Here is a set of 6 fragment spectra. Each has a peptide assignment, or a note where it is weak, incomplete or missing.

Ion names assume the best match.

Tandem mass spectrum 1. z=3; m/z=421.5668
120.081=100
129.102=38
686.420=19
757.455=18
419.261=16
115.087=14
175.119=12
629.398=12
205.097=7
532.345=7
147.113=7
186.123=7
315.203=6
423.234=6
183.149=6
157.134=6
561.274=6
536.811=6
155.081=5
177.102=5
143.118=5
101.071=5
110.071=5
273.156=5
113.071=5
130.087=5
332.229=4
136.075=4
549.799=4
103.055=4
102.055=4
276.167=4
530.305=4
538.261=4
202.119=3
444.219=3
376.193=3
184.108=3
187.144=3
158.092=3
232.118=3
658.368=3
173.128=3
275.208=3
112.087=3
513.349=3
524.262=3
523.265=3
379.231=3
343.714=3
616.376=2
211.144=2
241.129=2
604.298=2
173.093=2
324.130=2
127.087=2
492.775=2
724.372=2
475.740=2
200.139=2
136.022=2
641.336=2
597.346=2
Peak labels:
y1 +K	147.113
y2 +K	275.208
y3 +G	332.229
y4 +S	419.261
y5 +L	532.345
y6 +P	629.398
y6^2	315.203
y7 +G	686.420
y7^2	343.714
y8 +A	757.455
y8^2	379.231
b2 +FG	205.097
y1-H2O	129.102
y1-NH3	130.087
y10-NH3^2	492.775
y12-NH3^2	549.799
a2	177.102
internal GP-CO	127.087
internal GP	155.081
internal PL-CO	183.149
internal GK	186.123
internal PL	211.144
internal SGK	273.156
imm(F)	120.081
Match: FGGSR[Deamidated]AGPLSGKK
Confidence: 90%
Could also be: none in contention
Organism: Homo sapiens
Measured neutral mass: 1261.679 Da

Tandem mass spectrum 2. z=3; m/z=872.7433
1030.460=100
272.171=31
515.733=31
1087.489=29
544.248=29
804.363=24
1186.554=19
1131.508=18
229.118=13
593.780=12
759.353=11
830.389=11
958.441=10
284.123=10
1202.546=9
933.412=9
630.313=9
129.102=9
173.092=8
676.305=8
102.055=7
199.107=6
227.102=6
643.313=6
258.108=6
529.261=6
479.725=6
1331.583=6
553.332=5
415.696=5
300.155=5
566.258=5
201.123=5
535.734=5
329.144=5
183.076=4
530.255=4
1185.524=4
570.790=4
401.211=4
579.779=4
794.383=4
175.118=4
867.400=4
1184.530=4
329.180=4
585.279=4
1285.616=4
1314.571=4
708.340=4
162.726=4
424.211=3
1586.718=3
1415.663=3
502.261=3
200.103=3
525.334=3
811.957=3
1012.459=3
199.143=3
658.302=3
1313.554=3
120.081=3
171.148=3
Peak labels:
y1 +R	175.118
y2 +P	272.171
y3 +E	401.211
y4 +T	502.261
y5 +C[Propionamide]	676.305
y7 +GA	804.363
y8 +E	933.412
y9 +P	1030.460
y9^2	515.733
y10 +T	1131.508
y10^2	566.258
y11 +A	1202.546
y12 +E	1331.583
b3 +KAE	329.180
b5 +EA	529.261
b6 +T	630.313
b7 +E	759.353
b8 +A	830.389
b8^2	415.696
b9 +Q	958.441
b9^2	479.725
b10 +E	1087.489
b10^2	544.248
b11 +V	1186.554
b11^2	593.780
b12 +V	1285.616
b12^2	643.313
y5-H2O	658.302
y9-H2O	1012.459
y11-H2O	1184.530
y11-NH3	1185.524
y12-NH3	1314.571
b10-NH3^2	535.734
internal VV-CO	171.148
internal AT	173.092
internal TP	199.107
internal VV	199.143
internal AQ	200.103
internal EV-CO	201.123
internal PE	227.102
internal EV	229.118
internal QE	258.108
internal PEG	284.123
internal VEA	300.155
internal EAQ	329.144
imm(E)	102.055
Match: KAEEATEAQEVVEATPEGAC[Propionamide]TEPR
Confidence: 75%
Could also be: none in contention
Measured neutral mass: 2615.208 Da

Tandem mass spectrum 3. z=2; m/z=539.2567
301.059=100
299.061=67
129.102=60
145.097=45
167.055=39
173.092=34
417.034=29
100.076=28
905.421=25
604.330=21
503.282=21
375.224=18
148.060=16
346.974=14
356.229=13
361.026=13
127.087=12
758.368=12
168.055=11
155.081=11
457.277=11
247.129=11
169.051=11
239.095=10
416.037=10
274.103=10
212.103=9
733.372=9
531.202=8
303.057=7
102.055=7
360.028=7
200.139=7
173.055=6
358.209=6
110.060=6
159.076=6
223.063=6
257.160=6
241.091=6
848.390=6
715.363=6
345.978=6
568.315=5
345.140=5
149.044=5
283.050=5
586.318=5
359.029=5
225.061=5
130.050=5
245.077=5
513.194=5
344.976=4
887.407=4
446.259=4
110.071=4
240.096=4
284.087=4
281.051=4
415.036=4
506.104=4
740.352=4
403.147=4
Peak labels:
y1 +E	148.060
y2 +V	247.129
y3 +K	375.224
y4 +A	446.259
y5 +G	503.282
y6 +T	604.330
y7 +E	733.372
y9 +GD	905.421
b2 +AT	173.092
b4 +GD	345.140
y1-H2O	130.050
y6-H2O	586.318
y7-H2O	715.363
y9-H2O	887.407
b2-H2O	155.081
b3-H2O	212.103
a2	145.097
internal GAK	257.160
internal TGD	274.103
internal GAKV	356.229
internal TGAK	358.209
internal TGDE	403.147
imm(E)	102.055
Match: ATGDETGAKVE
Confidence: 99%
Could also be: none in contention
Organism: Homo sapiens
Measured neutral mass: 1076.499 Da
Specificity: one end was not made by the enzyme

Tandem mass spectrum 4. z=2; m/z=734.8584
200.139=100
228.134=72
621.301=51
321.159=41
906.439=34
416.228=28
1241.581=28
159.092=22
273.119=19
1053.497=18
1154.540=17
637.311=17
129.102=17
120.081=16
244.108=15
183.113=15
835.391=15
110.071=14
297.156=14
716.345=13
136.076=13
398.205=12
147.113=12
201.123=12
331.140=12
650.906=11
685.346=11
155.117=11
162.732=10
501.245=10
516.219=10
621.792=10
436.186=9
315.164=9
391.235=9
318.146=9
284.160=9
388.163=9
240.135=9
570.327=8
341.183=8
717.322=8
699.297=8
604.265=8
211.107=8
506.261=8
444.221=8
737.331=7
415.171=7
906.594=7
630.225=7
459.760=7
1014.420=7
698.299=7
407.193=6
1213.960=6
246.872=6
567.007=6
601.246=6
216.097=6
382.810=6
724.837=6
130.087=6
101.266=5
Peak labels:
y1 +K	147.113
y2 +C[Propionamide]	321.159
y3 +D	436.186
y5 +GK	621.301
y7 +VD	835.391
y8 +A	906.439
y9 +F	1053.497
y10 +T	1154.540
y11 +S	1241.581
b2 +NL	228.134
b3 +S	315.164
y1-H2O	129.102
y1-NH3	130.087
y5-NH3	604.265
b2-NH3	211.107
b3-H2O	297.156
b4-H2O	398.205
a2	200.139
internal LS-H2O	183.113
internal LS	201.123
internal STFA	407.193
imm(F)	120.081
Match: NLSTFAVDGKDC[Propionamide]K
Confidence: 90%
Could also be: none in contention
Organism: Homo sapiens
Measured neutral mass: 1467.702 Da

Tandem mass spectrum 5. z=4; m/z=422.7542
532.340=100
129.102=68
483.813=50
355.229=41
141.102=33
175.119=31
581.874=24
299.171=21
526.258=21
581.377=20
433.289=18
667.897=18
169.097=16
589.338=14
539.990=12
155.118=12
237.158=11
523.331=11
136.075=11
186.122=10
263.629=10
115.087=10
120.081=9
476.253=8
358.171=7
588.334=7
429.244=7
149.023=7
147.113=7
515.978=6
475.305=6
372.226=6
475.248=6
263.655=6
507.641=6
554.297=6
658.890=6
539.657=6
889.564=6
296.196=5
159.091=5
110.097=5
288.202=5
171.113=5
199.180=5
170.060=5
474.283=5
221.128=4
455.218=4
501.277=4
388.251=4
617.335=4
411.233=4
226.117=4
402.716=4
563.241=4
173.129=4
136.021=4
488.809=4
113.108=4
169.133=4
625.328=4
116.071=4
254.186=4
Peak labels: no assignments
Match: not identified
Measured neutral mass: 1686.988 Da

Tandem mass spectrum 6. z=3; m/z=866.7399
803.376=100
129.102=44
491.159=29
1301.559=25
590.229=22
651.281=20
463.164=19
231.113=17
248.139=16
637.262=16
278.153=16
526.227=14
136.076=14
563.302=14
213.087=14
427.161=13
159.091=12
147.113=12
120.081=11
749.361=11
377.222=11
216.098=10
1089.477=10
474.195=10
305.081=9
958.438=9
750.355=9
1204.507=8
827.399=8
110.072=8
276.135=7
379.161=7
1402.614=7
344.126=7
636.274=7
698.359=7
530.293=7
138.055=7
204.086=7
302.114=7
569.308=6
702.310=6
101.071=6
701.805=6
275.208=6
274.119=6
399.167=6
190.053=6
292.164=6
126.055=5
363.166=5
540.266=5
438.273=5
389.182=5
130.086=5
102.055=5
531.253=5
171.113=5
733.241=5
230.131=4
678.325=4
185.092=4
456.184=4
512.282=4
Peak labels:
y1 +K	147.113
y2 +K	275.208
y3 +Y	438.273
y4 +M	569.308
y5 +E	698.359
y6 +E	827.399
y7 +M	958.438
y8 +M	1089.477
y9 +D	1204.507
y10 +P	1301.559
y10^2	651.281
y11 +T	1402.614
y11^2	701.805
b2 +QF	276.135
b3 +S	363.166
y1-H2O	129.102
y1-NH3	130.086
b4-NH3	474.195
b5-H2O	636.274
b5-NH3	637.262
b6-H2O	749.361
b6-NH3	750.355
b9-NH3^2	540.266
a1	101.071
a2	248.139
internal PDM	344.126
internal SQY	379.161
internal FSQY	526.227
imm(E)	102.055
imm(F)	120.081
imm(Y)	136.076
y11^2+i	702.310
Match: QFSQYIKNSVTPDMMEEMYKK as its M+1 isotope
Confidence: 95%
Could also be: QFSQYIKN[Deamidated]SVTPDMMEEMYKK (confidence 5%)
Organism: Homo sapiens
Measured neutral mass: 2597.198 Da (M+1 peak)

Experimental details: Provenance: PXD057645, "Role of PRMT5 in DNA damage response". Source species: Homo sapiens. The study examines PRMT5, a symmetric arginine dimethyltransferase, and its interacting nuclear and mitochondrial proteins in human cells, and evaluates arginine methylation of these partners. Protein cleavage by trypsin. Fragmentation by HCD; spectra measured on Orbitrap Exploris 240.